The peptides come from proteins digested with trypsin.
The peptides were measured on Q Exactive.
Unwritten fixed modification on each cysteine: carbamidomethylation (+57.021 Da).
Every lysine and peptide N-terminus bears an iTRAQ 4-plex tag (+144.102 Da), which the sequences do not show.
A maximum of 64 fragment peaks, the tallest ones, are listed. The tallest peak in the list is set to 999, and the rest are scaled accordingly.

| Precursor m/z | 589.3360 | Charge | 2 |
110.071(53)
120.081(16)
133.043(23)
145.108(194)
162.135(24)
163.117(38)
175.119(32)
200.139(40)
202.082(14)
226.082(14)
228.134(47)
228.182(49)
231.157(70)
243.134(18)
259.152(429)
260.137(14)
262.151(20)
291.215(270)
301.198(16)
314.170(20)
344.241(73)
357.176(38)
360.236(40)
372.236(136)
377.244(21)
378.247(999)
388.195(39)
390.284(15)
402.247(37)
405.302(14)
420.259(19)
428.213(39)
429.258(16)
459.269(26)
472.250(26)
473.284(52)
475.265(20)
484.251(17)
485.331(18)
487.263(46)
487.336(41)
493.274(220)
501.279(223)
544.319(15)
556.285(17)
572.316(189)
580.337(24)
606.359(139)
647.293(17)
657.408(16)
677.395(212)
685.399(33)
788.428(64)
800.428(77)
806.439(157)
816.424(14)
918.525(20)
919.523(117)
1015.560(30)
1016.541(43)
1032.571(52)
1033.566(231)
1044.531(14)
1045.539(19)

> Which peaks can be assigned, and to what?
291.215 -> y1+ +K | 378.247 -> y2+ +S | 493.274 -> y3+ +D | 606.359 -> y4+ +I | 677.395 -> y5+ +A | 806.439 -> y6+ +E | 919.523 -> y7+ +I | 259.152 -> b1+ +N | 372.236 -> b2+ +I | 501.279 -> b3+ +E | 572.316 -> b4+ +A | 685.399 -> b5+ +I | 800.428 -> b6+ +D | 360.236 -> y2-H2O+ | 475.265 -> y3-H2O+ | 788.428 -> y6-H2O+ | 484.251 -> b3-NH3+ | 231.157 -> a1+ | 344.241 -> a2+ | 473.284 -> a3+ | 544.319 -> a4+ | 657.408 -> a5+ | 580.337 -> parent-H2O++ | 243.134 -> int(IE) | 314.170 -> int(IEA) | 145.108 -> cleaved tag

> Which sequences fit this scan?
NIEAIDSK (0.99)